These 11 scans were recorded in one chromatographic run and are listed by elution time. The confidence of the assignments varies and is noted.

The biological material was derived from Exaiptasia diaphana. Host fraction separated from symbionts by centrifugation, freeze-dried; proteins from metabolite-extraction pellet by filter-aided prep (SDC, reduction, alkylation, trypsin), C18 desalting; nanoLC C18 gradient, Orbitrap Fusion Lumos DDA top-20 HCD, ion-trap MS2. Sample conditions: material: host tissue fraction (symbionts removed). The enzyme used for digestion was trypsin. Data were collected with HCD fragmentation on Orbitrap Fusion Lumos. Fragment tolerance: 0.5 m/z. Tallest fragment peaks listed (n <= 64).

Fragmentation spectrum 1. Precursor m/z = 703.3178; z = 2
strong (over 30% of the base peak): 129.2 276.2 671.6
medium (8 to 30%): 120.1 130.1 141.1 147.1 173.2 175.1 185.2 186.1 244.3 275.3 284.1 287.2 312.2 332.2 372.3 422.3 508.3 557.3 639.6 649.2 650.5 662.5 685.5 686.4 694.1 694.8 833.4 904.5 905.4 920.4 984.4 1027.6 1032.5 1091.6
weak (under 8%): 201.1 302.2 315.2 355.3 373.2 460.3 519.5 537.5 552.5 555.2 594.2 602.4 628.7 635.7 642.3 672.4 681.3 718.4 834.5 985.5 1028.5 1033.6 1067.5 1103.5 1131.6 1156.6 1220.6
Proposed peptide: KEDM[Oxidation]EYD[Carbamidomethyl]FKK
Conf.: 35%
Next best: [Carbamidomethyl]-KEDM[Oxidation]EYDFKK [20%]; KEDM[Oxidation]E[Carbamidomethyl]YDFKK [10%]
Same sequence; the site is what is uncertain.
Peak annotations, taking the likeliest candidate: 147.1 y1, 275.3 y2, 422.3 y3, 594.2 y4, 639.6 y9 2+, 649.2 b5, 984.4 b7, 129.2 y1-H2O, 355.3 b3-H2O, 1103.5 a8, 120.1 imm(F), 985.5 b7 isotope

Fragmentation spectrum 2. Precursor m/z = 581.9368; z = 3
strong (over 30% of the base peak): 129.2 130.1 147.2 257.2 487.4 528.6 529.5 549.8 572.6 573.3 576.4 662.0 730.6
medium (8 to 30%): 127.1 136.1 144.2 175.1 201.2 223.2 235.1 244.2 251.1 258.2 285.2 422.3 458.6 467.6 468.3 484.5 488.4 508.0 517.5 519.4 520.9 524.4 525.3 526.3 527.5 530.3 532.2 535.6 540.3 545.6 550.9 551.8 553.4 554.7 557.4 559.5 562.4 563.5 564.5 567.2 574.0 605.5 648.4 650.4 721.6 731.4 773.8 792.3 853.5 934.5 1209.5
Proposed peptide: [Carbamidomethyl]-NIHIC[Carbamidomethyl]DGTKEENEK
Conf.: 70%
Peak annotations: 147.2 y1, 648.4 y5, 934.5 y8, 467.6 y8 2+, 525.3 y9 2+, 1209.5 y10, 605.5 y10 2+, 662.0 y11 2+, 730.6 y12 2+, 487.4 y12 3+, 285.2 b2, 422.3 b3, 129.2 y1-H2O, 792.3 b6-H2O, 144.2 a1, 257.2 a2, 576.4 precursor-H2O 3+

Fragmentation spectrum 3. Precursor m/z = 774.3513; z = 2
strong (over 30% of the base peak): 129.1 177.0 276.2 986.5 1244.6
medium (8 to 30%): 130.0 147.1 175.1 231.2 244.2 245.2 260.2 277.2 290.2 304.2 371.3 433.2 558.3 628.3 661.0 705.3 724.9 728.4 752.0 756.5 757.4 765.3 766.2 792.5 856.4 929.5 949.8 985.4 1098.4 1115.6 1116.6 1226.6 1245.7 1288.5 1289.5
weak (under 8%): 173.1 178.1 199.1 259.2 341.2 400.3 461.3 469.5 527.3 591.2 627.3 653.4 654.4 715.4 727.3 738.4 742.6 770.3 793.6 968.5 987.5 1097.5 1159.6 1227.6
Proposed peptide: [Carbamidomethyl]-FVEEGHSNSDEIK
Conf.: 70%
Peak annotations: 147.1 y1, 260.2 y2, 705.3 y6, 792.5 y7, 929.5 y8, 986.5 y9, 1115.6 y10, 558.3 y10 2+, 1244.6 y11, 304.2 b2, 433.2 b3, 756.5 b6, 1159.6 b10, 1288.5 b11, 129.1 y1-H2O, 371.3 y3-H2O, 968.5 y9-H2O, 1097.5 y10-H2O, 1098.4 y10-NH3, 1226.6 y11-H2O, 738.4 b6-H2O, 177.0 a1, 276.2 a2, 728.4 a6, 765.3 precursor-H2O 2+, 757.4 b6 isotope, 793.6 y7 isotope, 987.5 y9 isotope, 1116.6 y10 isotope, 1245.7 y11 isotope, 1289.5 b11 isotope

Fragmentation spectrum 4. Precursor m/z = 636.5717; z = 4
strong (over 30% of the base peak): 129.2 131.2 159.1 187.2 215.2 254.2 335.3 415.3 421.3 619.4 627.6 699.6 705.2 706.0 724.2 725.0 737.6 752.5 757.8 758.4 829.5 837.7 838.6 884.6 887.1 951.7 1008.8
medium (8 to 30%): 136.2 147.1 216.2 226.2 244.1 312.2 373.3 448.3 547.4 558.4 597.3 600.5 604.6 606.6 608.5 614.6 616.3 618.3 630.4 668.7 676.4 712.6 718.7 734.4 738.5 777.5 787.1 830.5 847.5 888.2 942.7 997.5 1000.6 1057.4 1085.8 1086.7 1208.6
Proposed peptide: GTITGPNEVTVHKDDNSTEVISTK at M+1
Conf.: 99%
Calculated mass: 2541.2558 Da
Peak annotations: 147.1 y1, 335.3 y3, 448.3 y4, 547.4 y5, 676.4 y6, 777.5 y7, 1208.6 y11, 668.7 y12 2+, 737.6 y13 2+, 787.1 y14 2+, 837.7 y15 2+, 887.1 y16 2+, 951.7 y17 2+, 1008.8 y18 2+, 1057.4 y19 2+, 705.2 y19 3+, 1085.8 y20 2+, 724.2 y20 3+, 757.8 y21 3+, 829.5 y23 3+, 159.1 b2, 373.3 b4, 129.2 y1-H2O, 847.5 y8-NH3, 131.2 a2, 244.1 a3

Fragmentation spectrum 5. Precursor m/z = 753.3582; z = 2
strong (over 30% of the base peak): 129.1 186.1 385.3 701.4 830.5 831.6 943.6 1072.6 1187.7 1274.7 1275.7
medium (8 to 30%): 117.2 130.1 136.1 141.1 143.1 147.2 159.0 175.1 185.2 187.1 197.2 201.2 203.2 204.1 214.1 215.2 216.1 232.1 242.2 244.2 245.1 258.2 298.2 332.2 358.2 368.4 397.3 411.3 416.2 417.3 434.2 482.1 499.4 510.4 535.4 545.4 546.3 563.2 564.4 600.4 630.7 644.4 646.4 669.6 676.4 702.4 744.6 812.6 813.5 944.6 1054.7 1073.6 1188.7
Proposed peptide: [Carbamidomethyl]-SSSDELETTNPIR
Conf.: 55%
Peak annotations: 175.1 y1, 385.3 y3, 499.4 y4, 600.4 y5, 701.4 y6, 830.5 y7, 943.6 y8, 1072.6 y9, 1187.7 y10, 1274.7 y11, 232.1 b2, 434.2 b4, 563.2 b5, 676.4 b6, 214.1 b2-H2O, 416.2 b4-H2O, 117.2 a1, 204.1 a2, 744.6 precursor-H2O 2+, 702.4 y6 isotope, 831.6 y7 isotope, 944.6 y8 isotope, 1073.6 y9 isotope, 1188.7 y10 isotope, 1275.7 y11 isotope

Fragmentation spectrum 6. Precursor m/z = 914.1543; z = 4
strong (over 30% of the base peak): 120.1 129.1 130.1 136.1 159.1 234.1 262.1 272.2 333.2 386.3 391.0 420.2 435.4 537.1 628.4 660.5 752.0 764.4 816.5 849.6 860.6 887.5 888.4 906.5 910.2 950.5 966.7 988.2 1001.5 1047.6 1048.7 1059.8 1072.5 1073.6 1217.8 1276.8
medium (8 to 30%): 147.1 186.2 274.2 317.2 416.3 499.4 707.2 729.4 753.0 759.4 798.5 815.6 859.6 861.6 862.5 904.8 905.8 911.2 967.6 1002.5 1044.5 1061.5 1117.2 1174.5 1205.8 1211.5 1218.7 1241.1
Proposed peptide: RGGDIETSANAFSNDWISTKPTQDC[Carbamidomethyl]HGGDDWSK at M+1
Conf.: 85%
Calculated mass: 3651.5921 Da
Peak annotations: 147.1 y1, 234.1 y2, 420.2 y3, 707.2 y6, 764.4 y7, 1061.5 y9, 752.0 y13 2+, 910.2 y16 2+, 966.7 y17 2+, 1059.8 y18 2+, 1117.2 y19 2+, 1217.8 y21 2+, 136.1 b3 2+, 386.3 b4, 499.4 b5, 628.4 b6, 729.4 b7, 816.5 b8, 887.5 b9, 1001.5 b10, 1072.5 b11, 537.1 b11 2+, 1044.5 y9-NH3, 798.5 b8-H2O, 186.2 a2, 129.1 a1 or y1-H2O, 120.1 imm(F), 159.1 imm(W), 888.4 b9 isotope, 1002.5 b10 isotope, 1073.6 b11 isotope

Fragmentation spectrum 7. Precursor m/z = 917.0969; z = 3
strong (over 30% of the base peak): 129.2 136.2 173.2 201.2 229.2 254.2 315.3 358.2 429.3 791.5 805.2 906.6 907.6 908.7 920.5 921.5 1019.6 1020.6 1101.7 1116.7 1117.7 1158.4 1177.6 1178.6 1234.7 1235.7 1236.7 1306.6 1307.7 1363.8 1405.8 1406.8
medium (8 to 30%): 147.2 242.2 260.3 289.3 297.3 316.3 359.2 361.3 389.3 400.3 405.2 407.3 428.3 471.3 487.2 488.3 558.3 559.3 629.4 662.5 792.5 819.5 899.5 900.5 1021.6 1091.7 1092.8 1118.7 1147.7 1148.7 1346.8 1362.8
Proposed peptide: ATVYIC[Carbamidomethyl]EDYTC[Carbamidomethyl]KQPVTSVEDLEK at M+1
Conf.: 90%
Calculated mass: 2747.2670 Da
Peak annotations: 147.2 y1, 389.3 y3, 819.5 y7, 920.5 y8, 1019.6 y9, 1116.7 y10, 173.2 b2, 129.2 y1-H2O, 487.2 y4-NH3, 1148.7 y19-H2O 2+, 254.2 b3-H2O, 407.3 a4, 136.2 imm(Y)

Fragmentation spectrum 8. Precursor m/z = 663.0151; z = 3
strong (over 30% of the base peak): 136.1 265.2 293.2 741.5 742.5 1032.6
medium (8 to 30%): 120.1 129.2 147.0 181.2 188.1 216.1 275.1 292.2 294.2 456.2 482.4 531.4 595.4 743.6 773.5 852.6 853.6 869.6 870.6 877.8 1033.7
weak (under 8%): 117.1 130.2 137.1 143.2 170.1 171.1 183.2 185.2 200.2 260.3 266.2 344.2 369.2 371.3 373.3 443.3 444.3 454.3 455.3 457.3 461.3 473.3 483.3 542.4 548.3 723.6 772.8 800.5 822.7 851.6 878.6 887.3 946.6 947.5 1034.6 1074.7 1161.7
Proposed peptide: [Carbamidomethyl]-SAQVVEELQEQLDSVKK
Conf.: 35%
Peak annotations: 147.0 y1, 275.1 y2, 461.3 y4, 946.6 y8, 1074.7 y9, 723.6 y12 2+, 772.8 y13 2+, 822.7 y14 2+, 216.1 b2, 344.2 b3, 542.4 b5, 117.1 a1, 129.2 y1-H2O or y2-H2O 2+, 188.1 a2 or y3 2+

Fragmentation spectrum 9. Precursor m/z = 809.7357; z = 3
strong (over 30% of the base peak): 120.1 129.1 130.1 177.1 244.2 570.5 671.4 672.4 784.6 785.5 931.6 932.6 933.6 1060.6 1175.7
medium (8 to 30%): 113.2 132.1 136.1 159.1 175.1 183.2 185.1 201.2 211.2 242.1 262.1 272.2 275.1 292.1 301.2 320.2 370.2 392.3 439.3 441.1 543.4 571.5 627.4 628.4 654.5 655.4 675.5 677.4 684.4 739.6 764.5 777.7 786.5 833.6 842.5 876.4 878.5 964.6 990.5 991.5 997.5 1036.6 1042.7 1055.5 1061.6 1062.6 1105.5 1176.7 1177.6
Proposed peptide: [Carbamidomethyl]-FDKDNGGSLNFDEFLTGLRPK
Conf.: 45%
Next best: FD[Carbamidomethyl]KDNGGSLNFDEFLTGLRPK [20%]
Same sequence; the site is what is uncertain.
Peak annotations, taking the likeliest candidate: 244.2 y2, 570.5 y5, 671.4 y6, 784.6 y7, 931.6 y8, 1060.6 y9, 1175.7 y10, 876.4 y16 2+, 990.5 y18 2+, 320.2 b2, 677.4 b5, 878.5 b8, 991.5 b9, 1105.5 b10, 684.4 b12 2+, 129.1 y1-H2O, 675.5 b12-H2O 2+, 177.1 a1, 292.1 a2, 120.1 imm(F), 571.5 y5 isotope, 672.4 y6 isotope, 785.5 y7 isotope, 1061.6 y9 isotope, 1176.7 y10 isotope

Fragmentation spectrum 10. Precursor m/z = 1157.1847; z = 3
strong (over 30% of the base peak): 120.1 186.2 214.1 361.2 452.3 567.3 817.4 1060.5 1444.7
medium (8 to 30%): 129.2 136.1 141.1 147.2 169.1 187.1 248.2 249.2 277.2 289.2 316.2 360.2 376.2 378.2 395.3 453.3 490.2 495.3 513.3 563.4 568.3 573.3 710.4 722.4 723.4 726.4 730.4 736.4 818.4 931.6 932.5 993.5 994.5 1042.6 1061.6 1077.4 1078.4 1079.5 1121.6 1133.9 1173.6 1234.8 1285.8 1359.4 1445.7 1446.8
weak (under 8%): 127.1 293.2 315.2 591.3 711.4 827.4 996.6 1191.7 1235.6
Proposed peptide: NVFETYFTSNIYEEC[Carbamidomethyl]KPSSIGADSYN[Deamidated]GFTK
Conf.: 95%
Calculated mass: 3468.5344 Da
Peak annotations: 147.2 y1, 248.2 y2, 395.3 y3, 452.3 y4, 567.3 y5, 730.4 y6, 817.4 y7, 932.5 y8, 1060.5 y10, 1173.6 y11, 1444.7 y14, 931.6 y17 2+, 1077.4 y19 2+, 1133.9 y20 2+, 1234.8 y22 2+, 214.1 b2, 361.2 b3, 490.2 b4, 591.3 b5, 129.2 y1-H2O, 378.2 y3-NH3, 1042.6 y10-H2O, 573.3 b5-H2O, 736.4 b6-H2O, 186.2 a2, 563.4 a5, 726.4 a6, 120.1 imm(F), 136.1 imm(Y), 453.3 y4 isotope, 568.3 y5 isotope, 818.4 y7 isotope, 1445.7 y14 isotope

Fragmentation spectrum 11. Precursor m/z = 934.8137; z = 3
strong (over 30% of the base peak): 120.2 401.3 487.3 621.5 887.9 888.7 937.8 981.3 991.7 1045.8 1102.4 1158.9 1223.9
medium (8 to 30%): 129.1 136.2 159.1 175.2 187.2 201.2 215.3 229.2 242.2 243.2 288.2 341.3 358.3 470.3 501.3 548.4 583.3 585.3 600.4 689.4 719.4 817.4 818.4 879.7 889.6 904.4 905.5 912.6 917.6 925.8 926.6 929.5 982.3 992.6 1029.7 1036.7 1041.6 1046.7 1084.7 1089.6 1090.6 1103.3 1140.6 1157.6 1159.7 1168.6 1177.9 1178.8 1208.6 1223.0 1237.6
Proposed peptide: [Carbamidomethyl]-NGEELLESVPYASDTIQNRLDIIR
Conf.: 40%
Next best: NGE[Carbamidomethyl]ELLESVPYASDTIQNRLDIIR [5%]
Same sequence; the site is what is uncertain.
Peak annotations, taking the likeliest candidate: 175.2 y1, 288.2 y2, 401.3 y3, 1140.6 y9, 621.5 y10 2+, 887.9 y15 2+, 937.8 y16 2+, 981.3 y17 2+, 1045.8 y18 2+, 1102.4 y19 2+, 1158.9 y20 2+, 229.2 b2, 358.3 b3, 487.3 b4, 600.4 b5, 929.5 b8, 888.7 b16 2+, 1036.7 y18-H2O 2+, 470.3 b4-NH3, 583.3 b5-NH3, 201.2 a2 or y3 2+, 136.2 imm(Y)